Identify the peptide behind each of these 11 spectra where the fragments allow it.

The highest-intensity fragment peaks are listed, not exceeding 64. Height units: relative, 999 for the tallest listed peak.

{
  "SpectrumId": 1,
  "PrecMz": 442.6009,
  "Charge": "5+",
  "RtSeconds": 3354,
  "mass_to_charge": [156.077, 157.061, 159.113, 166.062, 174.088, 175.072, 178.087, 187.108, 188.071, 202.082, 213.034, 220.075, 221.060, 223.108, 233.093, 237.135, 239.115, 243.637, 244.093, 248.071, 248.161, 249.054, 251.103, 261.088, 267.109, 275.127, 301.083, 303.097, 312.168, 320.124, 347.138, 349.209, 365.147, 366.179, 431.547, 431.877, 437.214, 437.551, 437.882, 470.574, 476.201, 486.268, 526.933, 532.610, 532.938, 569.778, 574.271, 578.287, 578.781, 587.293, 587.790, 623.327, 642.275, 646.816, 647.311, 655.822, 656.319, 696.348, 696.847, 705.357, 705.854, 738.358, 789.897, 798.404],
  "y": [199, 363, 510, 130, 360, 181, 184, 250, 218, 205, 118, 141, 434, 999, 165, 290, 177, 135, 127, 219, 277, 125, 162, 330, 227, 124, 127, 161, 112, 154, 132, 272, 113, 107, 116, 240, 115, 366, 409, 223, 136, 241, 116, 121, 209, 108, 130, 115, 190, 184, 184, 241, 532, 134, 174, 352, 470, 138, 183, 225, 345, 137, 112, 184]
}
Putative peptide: NSYSC[+57.0215]SVVHEGLHN[+0.9840]HHTTK with an M+1 precursor
Confidence: 30%
Next best: N[+0.9840]SYSC[+57.0215]SVVHEGLHN[+0.9840]HHTTK (5%)
Fragment assignments (best match): 174.088 (a2) | 202.082 (b2) | 243.637 (y4 2+) | 248.161 (y2) | 312.168 (y5 2+) | 347.138 (b3-H2O) | 349.209 (y3) | 365.147 (b3) | 366.179 (int VHE) | 437.214 (int HEGL) | 437.882 (y11 3+) | 486.268 (y4) | 532.938 (y14 3+) | 578.781 (y10-H2O 2+) | 587.790 (y10 2+) | 623.327 (y5) | 647.311 (y11-H2O 2+) | 656.319 (y11 2+) | 696.847 (y12-H2O 2+) | 705.854 (y12 2+) | 738.358 (y6) | 789.897 (y14-H2O 2+)

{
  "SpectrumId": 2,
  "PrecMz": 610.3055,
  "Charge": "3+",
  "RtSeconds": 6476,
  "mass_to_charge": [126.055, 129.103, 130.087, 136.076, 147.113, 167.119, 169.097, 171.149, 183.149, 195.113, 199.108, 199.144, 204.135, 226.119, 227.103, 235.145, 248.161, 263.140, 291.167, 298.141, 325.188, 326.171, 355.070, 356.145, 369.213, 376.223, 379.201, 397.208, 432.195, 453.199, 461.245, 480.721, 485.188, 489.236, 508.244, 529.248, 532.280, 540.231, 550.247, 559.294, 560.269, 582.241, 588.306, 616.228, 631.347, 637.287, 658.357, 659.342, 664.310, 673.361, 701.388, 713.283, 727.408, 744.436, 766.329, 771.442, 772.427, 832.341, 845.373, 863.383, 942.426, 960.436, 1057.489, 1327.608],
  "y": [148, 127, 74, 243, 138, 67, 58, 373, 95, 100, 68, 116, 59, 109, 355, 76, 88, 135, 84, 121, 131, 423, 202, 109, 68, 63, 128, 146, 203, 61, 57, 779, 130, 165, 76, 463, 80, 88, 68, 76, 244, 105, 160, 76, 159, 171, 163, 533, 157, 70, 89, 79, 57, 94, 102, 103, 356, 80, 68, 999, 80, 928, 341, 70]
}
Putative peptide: APQ[+0.9840]VYVLPPPEEEMTK
Confidence: 98%
Molecular formula: C83H129N17O27S; Calculated monoisotopic mass: 1827.8965 Da; Bonds covered: 14 of 15; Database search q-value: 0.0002
Fragment assignments: 129.103 (y1-H2O) | 130.087 (y1-NH3) | 136.076 (immonium Y) | 147.113 (y1) | 167.119 (int PP-CO) | 169.097 (b2) | 195.113 (int PP) | 199.108 (int PQ[+0.9840]-CO) | 227.103 (int PQ[+0.9840]) | 235.145 (int VY-CO) | 248.161 (y2) | 263.140 (int VY) | 298.141 (b3) | 326.171 (int PQ[+0.9840]V) | 356.145 (int PEE) | 369.213 (a4) | 376.223 (int YVL) | 379.201 (y3) | 397.208 (b4) | 432.195 (y7 2+) | 453.199 (int PPEE) | 480.721 (y8 2+) | 485.188 (int PEEE) | 489.236 (int PQ[+0.9840]VY) | 508.244 (y4) | 529.248 (y9 2+) | 532.280 (a5) | 560.269 (b5) | 582.241 (int PPEEE) | 588.306 (int PQ[+0.9840]VYV) | 616.228 (int PEEEM) | 631.347 (a6) | 637.287 (y5) | 659.342 (b6) | 701.388 (int PQ[+0.9840]VYVL) | 713.283 (int PPEEEM) | 766.329 (y6) | 772.427 (b7) | 845.373 (y7-H2O) | 863.383 (y7) | 942.426 (y8-H2O) | 960.436 (y8) | 1057.489 (y9)

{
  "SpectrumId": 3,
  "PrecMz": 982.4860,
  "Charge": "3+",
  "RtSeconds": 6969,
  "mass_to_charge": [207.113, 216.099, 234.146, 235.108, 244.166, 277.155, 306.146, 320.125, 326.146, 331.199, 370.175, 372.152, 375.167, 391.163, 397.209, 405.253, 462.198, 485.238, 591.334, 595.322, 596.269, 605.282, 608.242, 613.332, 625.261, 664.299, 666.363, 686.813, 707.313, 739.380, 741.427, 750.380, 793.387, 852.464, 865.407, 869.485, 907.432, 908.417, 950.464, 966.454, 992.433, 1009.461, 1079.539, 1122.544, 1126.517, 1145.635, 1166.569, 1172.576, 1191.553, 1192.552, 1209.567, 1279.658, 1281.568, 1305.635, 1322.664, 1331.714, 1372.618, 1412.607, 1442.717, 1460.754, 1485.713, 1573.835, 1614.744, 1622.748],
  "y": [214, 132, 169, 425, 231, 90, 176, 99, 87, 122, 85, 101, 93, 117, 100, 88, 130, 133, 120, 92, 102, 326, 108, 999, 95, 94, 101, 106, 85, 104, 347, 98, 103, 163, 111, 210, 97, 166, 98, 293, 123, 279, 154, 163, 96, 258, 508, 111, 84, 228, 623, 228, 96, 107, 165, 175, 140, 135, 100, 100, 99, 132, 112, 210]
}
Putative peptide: SSQSIVHTN[-17.0265]GNTYLEWYLQKPGQSPK
Confidence: 20%
Next best: SSQSIVHTNGN[-17.0265]TYLEWYLQKPGQSPK (20%)
Fragment assignments (best match): 216.099 (int SQ) | 244.166 (y2) | 277.155 (int YL) | 331.199 (y3) | 370.175 (int PGQS) | 372.152 (b4-H2O) | 485.238 (b5-H2O) | 595.322 (y6-H2O) | 596.269 (b12-H2O 2+) | 605.282 (b12 2+) | 613.332 (y6) | 666.363 (y11 2+) | 686.813 (b13 2+) | 739.380 (b7) | 741.427 (y7) | 852.464 (y8-NH3) | 869.485 (y8) | 1145.635 (y10) | 1172.576 (y20 2+) | 1191.553 (b12-H2O) | 1331.714 (y11) | 1372.618 (b13) | 1460.754 (y12) | 1485.713 (b14) | 1573.835 (y13) | 1614.744 (b15)

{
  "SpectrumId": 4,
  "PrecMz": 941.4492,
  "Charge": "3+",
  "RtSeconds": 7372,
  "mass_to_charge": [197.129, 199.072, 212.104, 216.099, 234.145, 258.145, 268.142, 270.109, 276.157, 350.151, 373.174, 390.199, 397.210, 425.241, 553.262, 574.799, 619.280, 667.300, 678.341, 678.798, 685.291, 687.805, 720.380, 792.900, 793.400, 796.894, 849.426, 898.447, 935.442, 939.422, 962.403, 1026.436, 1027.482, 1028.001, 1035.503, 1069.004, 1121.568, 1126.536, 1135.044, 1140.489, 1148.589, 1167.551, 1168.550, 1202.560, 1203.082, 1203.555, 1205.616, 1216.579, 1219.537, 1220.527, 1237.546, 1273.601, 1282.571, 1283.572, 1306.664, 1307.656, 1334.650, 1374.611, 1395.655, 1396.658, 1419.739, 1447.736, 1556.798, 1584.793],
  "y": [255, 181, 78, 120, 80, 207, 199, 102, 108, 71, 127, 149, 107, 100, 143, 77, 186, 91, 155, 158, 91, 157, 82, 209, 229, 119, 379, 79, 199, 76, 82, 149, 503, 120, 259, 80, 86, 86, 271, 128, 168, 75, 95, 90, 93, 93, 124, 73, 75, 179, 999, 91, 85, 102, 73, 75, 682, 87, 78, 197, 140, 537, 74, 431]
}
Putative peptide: not identified

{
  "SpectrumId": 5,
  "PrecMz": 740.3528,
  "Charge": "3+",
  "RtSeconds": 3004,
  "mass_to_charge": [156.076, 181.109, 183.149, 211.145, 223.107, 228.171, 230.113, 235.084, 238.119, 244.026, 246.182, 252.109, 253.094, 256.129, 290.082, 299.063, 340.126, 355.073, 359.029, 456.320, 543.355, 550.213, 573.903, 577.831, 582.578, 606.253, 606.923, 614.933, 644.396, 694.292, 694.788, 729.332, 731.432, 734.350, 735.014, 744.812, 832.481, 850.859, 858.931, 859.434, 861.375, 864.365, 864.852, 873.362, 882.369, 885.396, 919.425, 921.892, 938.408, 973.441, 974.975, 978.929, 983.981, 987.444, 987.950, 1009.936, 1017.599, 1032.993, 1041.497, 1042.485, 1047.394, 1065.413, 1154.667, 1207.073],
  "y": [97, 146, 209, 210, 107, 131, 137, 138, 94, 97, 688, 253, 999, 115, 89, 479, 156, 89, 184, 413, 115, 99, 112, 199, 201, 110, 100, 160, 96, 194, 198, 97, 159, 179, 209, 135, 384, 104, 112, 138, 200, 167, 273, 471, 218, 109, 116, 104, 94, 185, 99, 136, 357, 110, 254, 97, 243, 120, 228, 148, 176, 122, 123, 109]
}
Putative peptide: HNSYTC[+57.0215]EATHK[+58.0055]TSTSPIVK
Confidence: 70%
Fragment assignments: 228.171 (y2-H2O) | 235.084 (b2-NH3) | 246.182 (y2) | 252.109 (b2) | 456.320 (y4) | 543.355 (y5) | 644.396 (y6) | 694.292 (b11 2+) | 694.788 (b11 2+ M+1) | 731.432 (y7) | 734.350 (precursor-H2O 3+) | 744.812 (b12 2+) | 832.481 (y8) | 859.434 (y15 2+) | 873.362 (b15-H2O 2+) | 882.369 (b15 2+) | 921.892 (b16-H2O 2+) | 978.929 (b17-NH3 2+) | 987.444 (b17 2+) | 987.950 (b17 2+ M+1) | 1032.993 (y18-NH3 2+) | 1041.497 (y18 2+) | 1047.394 (b9-NH3)

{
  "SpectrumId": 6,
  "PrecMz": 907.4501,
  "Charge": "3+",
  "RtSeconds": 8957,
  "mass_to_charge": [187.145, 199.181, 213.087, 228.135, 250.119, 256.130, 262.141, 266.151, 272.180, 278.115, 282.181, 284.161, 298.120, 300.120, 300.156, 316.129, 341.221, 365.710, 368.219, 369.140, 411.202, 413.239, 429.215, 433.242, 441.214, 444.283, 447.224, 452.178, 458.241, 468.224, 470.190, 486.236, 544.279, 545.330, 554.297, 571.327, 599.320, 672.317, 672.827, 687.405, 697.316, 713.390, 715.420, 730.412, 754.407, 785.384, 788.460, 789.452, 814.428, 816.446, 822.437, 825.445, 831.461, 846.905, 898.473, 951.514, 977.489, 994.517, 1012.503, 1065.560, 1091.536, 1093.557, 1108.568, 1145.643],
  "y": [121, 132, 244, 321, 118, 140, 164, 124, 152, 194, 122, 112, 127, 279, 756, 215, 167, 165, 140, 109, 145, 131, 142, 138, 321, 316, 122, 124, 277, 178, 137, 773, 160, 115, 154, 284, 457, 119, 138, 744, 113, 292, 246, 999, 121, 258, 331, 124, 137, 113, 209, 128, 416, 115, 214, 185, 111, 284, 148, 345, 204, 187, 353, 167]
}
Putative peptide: GLEWIGEINPDSSTINYTPSLK[+43.0058]DK
Confidence: 85%
Molecular formula: C120H186N30O42; Calculated monoisotopic mass: 2719.3341 Da; Bonds covered: 11 of 23; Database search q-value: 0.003
Fragment assignments: 213.087 (int PD) | 228.135 (int IN) | 250.119 (int NY-CO) | 262.141 (y2) | 278.115 (int NY) | 298.120 (int EW-H2O) | 300.120 (int PDS) | 300.156 (b3) | 316.129 (int EW) | 365.710 (y6 2+) | 411.202 (int LEW-H2O) | 413.239 (int IGEI) | 429.215 (int LEW) | 433.242 (y3) | 458.241 (a4) | 468.224 (b4-H2O) | 486.236 (b4) | 571.327 (a5) | 599.320 (b5) | 713.390 (y6-NH3) | 730.412 (y6) | 785.384 (b7) | 814.428 (y7-NH3) | 831.461 (y7) | 898.473 (b8) | 977.489 (y8-NH3) | 994.517 (y8) | 1108.568 (y9)

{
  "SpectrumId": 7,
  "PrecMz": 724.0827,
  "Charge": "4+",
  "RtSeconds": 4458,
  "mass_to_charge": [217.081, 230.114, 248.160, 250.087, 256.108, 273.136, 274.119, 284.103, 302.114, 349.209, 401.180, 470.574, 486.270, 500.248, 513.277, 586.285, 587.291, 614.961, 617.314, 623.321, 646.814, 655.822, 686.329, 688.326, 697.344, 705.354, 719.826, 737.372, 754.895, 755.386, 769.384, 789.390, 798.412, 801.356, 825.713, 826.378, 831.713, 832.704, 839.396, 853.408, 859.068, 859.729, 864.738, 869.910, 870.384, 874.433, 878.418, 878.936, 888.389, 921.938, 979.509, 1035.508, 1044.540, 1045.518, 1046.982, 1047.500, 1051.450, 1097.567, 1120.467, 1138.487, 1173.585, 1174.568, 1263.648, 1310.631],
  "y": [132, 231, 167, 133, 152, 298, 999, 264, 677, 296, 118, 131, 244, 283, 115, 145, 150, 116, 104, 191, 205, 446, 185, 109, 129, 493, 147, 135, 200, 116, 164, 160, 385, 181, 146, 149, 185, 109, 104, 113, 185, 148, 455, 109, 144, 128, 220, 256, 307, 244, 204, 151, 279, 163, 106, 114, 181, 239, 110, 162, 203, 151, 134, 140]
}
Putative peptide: N[+0.9840]WVERN[+0.9840]SYSC[+57.0215]SVVHEGLHNHHTTK
Confidence: 98%
Molecular formula: C123H181N39O41S; Calculated monoisotopic mass: 2892.2998 Da; Bonds covered: 19 of 23; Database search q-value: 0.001
Fragment assignments: 248.160 (y2) | 274.119 (a2) | 284.103 (b2-H2O) | 302.114 (b2) | 349.209 (y3) | 401.180 (b3) | 470.574 (y12 3+) | 486.270 (y4) | 500.248 (int VERN[+0.9840]) | 587.291 (y10 2+) | 614.961 (y16 3+) | 623.321 (y5) | 646.814 (y11-H2O 2+) | 655.822 (y11 2+) | 686.329 (b5) | 705.354 (y12 2+) | 719.826 (precursor-NH3 4+) | 737.372 (y6) | 754.895 (y13 2+) | 789.390 (y14-H2O 2+) | 798.412 (y14 2+) | 801.356 (b6) | 831.713 (y21 3+) | 864.738 (y22 3+) | 869.910 (y15-NH3 2+) | 870.384 (b7-H2O) | 874.433 (y7) | 878.418 (y15 2+) | 888.389 (b7) | 921.938 (y16 2+) | 1044.540 (y9) | 1046.982 (y18 2+) | 1051.450 (b8) | 1120.467 (b9-H2O) | 1138.487 (b9) | 1173.585 (y10) | 1310.631 (y11)

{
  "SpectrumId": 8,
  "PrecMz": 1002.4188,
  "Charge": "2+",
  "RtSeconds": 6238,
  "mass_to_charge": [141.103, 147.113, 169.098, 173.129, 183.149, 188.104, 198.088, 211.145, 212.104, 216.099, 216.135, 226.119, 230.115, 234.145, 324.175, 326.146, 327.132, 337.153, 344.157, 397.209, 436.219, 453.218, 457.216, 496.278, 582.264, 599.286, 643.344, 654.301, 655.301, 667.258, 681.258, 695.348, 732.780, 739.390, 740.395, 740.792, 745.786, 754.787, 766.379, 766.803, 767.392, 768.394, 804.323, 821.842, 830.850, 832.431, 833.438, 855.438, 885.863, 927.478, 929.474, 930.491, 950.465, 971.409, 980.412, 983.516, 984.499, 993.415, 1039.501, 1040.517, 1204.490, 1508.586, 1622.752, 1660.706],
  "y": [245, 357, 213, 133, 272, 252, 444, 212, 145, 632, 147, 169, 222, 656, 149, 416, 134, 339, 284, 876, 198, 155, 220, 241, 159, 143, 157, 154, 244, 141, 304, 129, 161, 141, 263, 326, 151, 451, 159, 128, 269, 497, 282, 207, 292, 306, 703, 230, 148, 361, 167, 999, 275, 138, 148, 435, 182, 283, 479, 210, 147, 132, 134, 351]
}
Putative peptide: NTQPIMDTDGSYFVYSK plus a calcium ion in place of two protons (+37.947 Da), site not determined
Confidence: 90%
Fragment assignments: 147.113 (y1) | 188.104 (a2) | 198.088 (b2-H2O) | 216.099 (b2) | 216.135 (y2-H2O) | 234.145 (y2) | 326.146 (b3-H2O) | 327.132 (b3-NH3) | 344.157 (b3) | 397.209 (y3) | 496.278 (y4) | 643.344 (y5) | 821.842 (y14-H2O 2+) | 830.850 (y14 2+) | 950.465 (y8) | 993.415 (precursor-H2O 2+) | 1660.706 (y14)

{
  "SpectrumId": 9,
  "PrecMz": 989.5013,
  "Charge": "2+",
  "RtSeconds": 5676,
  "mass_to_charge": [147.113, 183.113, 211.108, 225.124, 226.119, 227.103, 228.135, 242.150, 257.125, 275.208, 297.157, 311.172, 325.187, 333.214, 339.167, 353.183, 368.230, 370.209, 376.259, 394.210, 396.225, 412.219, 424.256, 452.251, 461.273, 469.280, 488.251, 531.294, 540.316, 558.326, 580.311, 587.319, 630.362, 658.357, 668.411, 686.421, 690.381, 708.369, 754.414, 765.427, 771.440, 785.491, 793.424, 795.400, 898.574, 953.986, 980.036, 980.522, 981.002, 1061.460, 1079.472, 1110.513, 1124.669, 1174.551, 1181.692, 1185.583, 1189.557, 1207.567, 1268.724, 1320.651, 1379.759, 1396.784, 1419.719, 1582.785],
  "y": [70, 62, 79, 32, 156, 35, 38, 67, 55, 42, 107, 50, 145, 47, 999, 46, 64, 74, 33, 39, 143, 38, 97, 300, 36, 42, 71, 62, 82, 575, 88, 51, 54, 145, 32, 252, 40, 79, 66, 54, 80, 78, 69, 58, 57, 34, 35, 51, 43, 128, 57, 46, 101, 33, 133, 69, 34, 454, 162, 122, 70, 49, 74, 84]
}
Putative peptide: APQVYVLPPPEEEMTKK, carrying a sodium ion in place of a proton (+21.982 Da) at an undetermined site
Confidence: 90%
Fragment assignments: 147.113 (y1) | 275.208 (y2) | 297.157 (b3) | 325.187 (int PQV) | 368.230 (a4) | 376.259 (y3) | 396.225 (b4) | 488.251 (int PQVY) | 587.319 (int PQVYV) | 630.362 (a6) | 658.357 (b6) | 754.414 (b7-NH3) | 771.440 (b7) | 953.986 (y16 2+) | 1110.513 (y9) | 1189.557 (y10-H2O) | 1207.567 (y10) | 1320.651 (y11) | 1419.719 (y12) | 1582.785 (y13)

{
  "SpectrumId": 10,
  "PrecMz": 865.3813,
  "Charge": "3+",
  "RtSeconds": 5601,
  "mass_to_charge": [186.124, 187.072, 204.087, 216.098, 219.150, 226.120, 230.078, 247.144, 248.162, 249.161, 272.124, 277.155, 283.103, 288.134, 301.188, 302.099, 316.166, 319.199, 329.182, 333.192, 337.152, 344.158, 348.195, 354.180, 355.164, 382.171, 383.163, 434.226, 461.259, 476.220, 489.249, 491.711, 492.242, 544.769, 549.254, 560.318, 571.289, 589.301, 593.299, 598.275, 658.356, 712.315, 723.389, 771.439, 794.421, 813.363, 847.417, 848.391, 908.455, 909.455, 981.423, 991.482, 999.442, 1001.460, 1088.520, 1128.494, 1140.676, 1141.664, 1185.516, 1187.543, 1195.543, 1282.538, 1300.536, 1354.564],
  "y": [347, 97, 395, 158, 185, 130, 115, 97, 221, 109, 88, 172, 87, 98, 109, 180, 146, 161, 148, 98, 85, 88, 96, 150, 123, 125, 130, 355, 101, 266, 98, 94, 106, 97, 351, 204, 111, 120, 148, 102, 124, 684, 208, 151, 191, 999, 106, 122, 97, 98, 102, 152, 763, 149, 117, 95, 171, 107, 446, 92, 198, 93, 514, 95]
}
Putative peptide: VFK[+58.0055]QYANDNGVDGEWTYDDATK
Confidence: 70%
Fragment assignments: 187.072 (int GE) | 219.150 (a2) | 230.078 (int ND) | 247.144 (b2) | 248.162 (y2) | 272.124 (int GVD) | 288.134 (int WT) | 301.188 (y3-H2O) | 302.099 (int DGE) | 319.199 (y3) | 354.180 (b5-NH3 2+) | 434.226 (y4) | 491.711 (y8-NH3 2+) | 549.254 (y5) | 598.275 (b10 2+) | 712.315 (y6) | 813.363 (y7) | 909.455 (b7) | 999.442 (y8) | 1128.494 (y9) | 1185.516 (y10) | 1195.543 (b10) | 1282.538 (y11-H2O) | 1300.536 (y11)

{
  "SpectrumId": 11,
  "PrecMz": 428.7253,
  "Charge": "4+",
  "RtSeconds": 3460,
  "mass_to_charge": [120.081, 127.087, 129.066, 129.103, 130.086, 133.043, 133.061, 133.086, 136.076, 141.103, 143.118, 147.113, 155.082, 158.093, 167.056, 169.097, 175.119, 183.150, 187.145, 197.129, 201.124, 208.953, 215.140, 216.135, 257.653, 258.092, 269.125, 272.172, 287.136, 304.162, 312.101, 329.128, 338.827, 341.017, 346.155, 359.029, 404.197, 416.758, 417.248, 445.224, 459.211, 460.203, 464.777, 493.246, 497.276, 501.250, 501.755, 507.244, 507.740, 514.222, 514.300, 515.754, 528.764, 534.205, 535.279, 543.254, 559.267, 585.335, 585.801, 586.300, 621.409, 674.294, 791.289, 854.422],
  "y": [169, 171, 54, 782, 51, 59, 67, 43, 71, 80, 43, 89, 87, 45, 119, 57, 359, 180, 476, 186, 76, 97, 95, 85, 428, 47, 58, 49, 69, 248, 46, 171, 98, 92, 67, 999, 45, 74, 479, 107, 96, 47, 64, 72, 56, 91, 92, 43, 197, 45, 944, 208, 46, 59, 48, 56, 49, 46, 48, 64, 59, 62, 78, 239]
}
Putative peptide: C[+57.0215]K[+58.0055]VNNKDLPAPIER
Confidence: 65%
Fragment assignments: 133.043 (a1) | 158.093 (y1-NH3) | 175.119 (y1) | 257.653 (y4 2+) | 287.136 (y2-NH3) | 304.162 (y2) | 329.128 (b2-H2O) | 417.248 (y3) | 459.211 (b7 2+) | 497.276 (y4-NH3) | 507.244 (b8-NH3 2+) | 514.300 (y4) | 515.754 (b8 2+) | 585.335 (y5) | 674.294 (b5)

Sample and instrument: Enzymatic digestion was performed using trypsin. MS/MS on Q Exactive HF, fragmentation by HCD.